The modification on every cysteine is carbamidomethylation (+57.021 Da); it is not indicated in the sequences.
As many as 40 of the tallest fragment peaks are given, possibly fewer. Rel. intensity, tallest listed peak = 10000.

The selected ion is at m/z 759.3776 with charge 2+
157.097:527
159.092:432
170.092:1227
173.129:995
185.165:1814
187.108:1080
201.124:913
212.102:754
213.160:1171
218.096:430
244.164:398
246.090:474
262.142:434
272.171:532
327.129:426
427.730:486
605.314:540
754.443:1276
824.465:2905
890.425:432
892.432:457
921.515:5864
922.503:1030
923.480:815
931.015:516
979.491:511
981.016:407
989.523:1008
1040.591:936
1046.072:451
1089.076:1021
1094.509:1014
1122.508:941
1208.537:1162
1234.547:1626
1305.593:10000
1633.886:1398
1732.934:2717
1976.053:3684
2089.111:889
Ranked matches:
1) VLPNDSTWTIEDK - very strong, 99%
Elemental formula: C67H104N16O24
Theoretical neutral mass: 1516.7409 Da
Share of listed intensity explained: 33%
Backbone bonds with an ion: 7 of 12
From protein: CS domain-containing protein (NEMVEDRAFT_v1g229824, A7SBE1)
Location: 70-82
Measured neutral mass: 1516.741 Da
Order not fixed by the main ion series: V1-L2, T7-W8, T9-E11, D12-K13
Ions assigned: 159.092: imm(W) | 185.165: a2 | 213.160: b2 | 262.142: y2 | 327.129: internal-PND | 605.314: y5 | 892.432: y7 | 979.491: y8 | 1094.509: y9 | 1208.537: y10 | 1305.593: y11

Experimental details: The sample material stems from Nematostella vectensis. Proteolysis was carried out with trypsin. Instrument | Q Exactive. Fragment peaks have been charge-reduced to 1+ wherever their charge could be determined.